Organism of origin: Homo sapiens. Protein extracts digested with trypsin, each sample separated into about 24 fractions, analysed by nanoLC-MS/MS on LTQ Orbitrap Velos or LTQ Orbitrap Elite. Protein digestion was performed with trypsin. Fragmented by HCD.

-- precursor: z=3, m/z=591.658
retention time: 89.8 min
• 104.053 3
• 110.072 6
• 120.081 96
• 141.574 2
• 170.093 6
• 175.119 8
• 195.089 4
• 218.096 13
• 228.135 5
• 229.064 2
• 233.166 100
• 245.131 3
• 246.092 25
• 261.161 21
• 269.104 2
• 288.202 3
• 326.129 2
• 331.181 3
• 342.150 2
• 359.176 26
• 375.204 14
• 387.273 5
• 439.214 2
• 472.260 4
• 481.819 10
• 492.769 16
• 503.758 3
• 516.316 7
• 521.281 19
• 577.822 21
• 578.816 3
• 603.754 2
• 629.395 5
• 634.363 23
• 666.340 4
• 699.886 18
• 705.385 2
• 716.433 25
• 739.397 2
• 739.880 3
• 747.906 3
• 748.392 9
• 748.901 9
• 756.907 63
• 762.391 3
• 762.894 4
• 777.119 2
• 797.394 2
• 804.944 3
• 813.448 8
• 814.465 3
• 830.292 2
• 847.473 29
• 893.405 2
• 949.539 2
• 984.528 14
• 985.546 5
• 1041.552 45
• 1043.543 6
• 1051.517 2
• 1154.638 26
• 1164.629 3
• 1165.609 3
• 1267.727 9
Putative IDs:
#1 FINMLLGHMSIEVLR (prob. 99%)
Molecular formula: C80H133N21O20S2 | Monoisotopic mass: 1771.9477 Da | Bonds covered: 14 of 14 | Source protein: Exportin-T (XPOT, O43592) | Protein's organism: Homo sapiens | Precursor neutral mass: 1771.952 Da | Residues the ladder does not order: none
Matched peaks:
mz,ion
104.053,imm(M)
110.072,imm(H)
120.081,imm(F)
175.119,y1
195.089,internal-GH
218.096,internal-NM-CO
228.135,internal-IN
233.166,a2
245.131,internal-ML
246.092,internal-NM
261.161,b2
288.202,y2
326.129,internal-GHM
359.176,internal-INM
375.204,b3
387.273,y3
439.214,internal-LGHM
472.260,internal-INML
492.769,y8^2
516.316,y4
521.281,y9^2
577.822,y10^2
629.395,y5
634.363,y11^2
699.886,y12^2
716.433,y6
747.906,y13-H2O^2
748.392,y13-NH3^2
748.901,y13-NH3^2 M+1
756.907,y13^2
813.448,y14^2
847.473,y7
984.528,y8
1041.552,y9
1154.638,y10
1267.727,y11